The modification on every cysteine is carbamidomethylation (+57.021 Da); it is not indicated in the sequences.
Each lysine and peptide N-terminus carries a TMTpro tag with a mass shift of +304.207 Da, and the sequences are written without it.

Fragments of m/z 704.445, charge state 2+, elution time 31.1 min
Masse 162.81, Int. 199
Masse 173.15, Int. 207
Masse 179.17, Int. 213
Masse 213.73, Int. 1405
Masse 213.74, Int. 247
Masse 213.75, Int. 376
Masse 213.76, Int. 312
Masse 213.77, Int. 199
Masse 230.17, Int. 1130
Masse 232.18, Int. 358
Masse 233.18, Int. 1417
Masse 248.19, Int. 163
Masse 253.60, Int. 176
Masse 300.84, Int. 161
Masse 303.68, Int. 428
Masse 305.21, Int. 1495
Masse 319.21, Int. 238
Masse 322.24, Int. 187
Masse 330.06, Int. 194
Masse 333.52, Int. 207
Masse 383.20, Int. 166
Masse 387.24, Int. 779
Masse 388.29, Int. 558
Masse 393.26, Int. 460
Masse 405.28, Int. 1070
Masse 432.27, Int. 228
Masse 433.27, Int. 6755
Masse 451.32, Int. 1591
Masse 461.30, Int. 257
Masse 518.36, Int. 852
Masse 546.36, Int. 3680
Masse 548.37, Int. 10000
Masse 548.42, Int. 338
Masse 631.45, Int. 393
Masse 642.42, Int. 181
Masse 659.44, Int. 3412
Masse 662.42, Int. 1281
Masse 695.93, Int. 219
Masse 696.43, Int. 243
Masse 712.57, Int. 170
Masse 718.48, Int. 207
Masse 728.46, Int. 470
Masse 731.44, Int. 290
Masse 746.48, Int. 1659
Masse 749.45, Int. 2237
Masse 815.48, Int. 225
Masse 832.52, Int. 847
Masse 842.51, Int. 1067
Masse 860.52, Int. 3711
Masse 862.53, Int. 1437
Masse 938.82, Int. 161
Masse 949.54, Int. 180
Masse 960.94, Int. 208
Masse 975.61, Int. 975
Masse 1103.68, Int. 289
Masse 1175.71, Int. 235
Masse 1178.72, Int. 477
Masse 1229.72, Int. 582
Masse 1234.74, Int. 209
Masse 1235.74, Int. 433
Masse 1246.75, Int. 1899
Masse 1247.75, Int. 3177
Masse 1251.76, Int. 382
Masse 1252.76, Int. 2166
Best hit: QILSNPK
ID confidence: near certain, 99%
Modifications: only the fixed ones
Bonds covered: 6 of 6
Source protein: N-alpha-acetyltransferase 15, NatA auxiliary subunit (NAA15, Q9BXJ9)
Observed mass: 1406.875 Da
Residues whose order the peaks leave open: none
Peak annotations: 548.37 y2, 433.27 b1, 860.52 b5, 546.36 b2, 659.44 b3, 749.45 y4, 746.48 b4, 451.32 y1, 305.21 intact tag, 862.53 y5, 662.42 y3, 405.28 a1, 842.51 b5-H2O, 975.61 y6, 518.36 a2, 832.52 a5, 728.46 b4-H2O, 631.45 a3, 731.44 y4-H2O, 696.43 precursor-NH3²⁺ M+1, 695.93 precursor-NH3²⁺, 718.48 a4

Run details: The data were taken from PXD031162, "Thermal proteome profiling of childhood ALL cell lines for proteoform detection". Taxonomy: Homo sapiens. Sample details: material: cells; health: childhood B cell precursor acute lymphoblastic leukemia; extract: soluble protein after heat treatment; fraction: 56. Proteolysis was carried out with trypsin. The fragmentation method was HCD, and the measurements were made on Q Exactive HF.